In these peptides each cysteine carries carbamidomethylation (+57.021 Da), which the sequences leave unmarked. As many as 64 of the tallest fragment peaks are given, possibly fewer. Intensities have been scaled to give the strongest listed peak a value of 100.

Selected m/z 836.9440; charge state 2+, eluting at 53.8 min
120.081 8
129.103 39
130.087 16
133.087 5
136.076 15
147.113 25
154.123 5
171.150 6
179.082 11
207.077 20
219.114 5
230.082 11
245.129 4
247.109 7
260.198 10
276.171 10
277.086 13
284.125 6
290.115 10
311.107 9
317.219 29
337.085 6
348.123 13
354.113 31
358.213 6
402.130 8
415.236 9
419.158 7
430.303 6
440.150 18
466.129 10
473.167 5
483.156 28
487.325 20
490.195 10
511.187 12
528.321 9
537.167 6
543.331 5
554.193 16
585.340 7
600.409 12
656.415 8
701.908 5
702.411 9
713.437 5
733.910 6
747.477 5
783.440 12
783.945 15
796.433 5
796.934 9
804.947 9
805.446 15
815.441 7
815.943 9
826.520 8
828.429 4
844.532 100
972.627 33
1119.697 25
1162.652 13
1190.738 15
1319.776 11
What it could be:
#1 [Carbamyl]-YM[Oxidation]EAFKPFLGIGLK [0.90]
Calculated mass: 1671.8695 Da
Mass error: +2.4 ppm
Backbone bonds with an ion: 13 of 13
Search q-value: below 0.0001
Protein match: Importin subunit beta-1 (Kpnb1, P70168)
Order taken from the database: none
Annotation: 120.081 is immonium F | 129.103 is y1-H2O | 130.087 is y1-NH3 | 136.076 is immonium Y | 147.113 is y1 | 179.082 is a1 | 207.077 is b1 | 219.114 is internal-AF | 245.129 is internal-PF | 260.198 is y2 | 276.171 is internal-FK | 277.086 is internal-M[Oxidation]E | 290.115 is b2-CH4SO | 317.219 is y3 | 348.123 is internal-M[Oxidation]EA | 354.113 is b2 | 358.213 is internal-PFL | 415.236 is internal-PFLG | 419.158 is b3-CH4SO | 430.303 is y4 | 483.156 is b3 | 487.325 is y5 | 490.195 is b4-CH4SO | 528.321 is internal-PFLGI | 554.193 is b4 | 585.340 is internal-PFLGIG | 600.409 is y6 | 701.908 is y13-CH4SO(2+) | 733.910 is y13(2+) | 747.477 is y7 | 804.947 is p-CH4SO(2+) | 805.446 is p-CH4SO(2+) 13C | 828.429 is p-NH3(2+) | 844.532 is y8 | 972.627 is y9 | 1119.697 is y10 | 1190.738 is y11 | 1319.776 is y12

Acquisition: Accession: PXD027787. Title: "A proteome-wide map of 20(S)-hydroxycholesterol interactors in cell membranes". The sample analysed here came from Mus musculus. Recorded for this sample: strain: NIH3T3; material: cell lysate; extract: biotinylated 20(S)-hydroxycholesterol probe pulldown. For digestion, trypsin was used. Fragmented using HCD.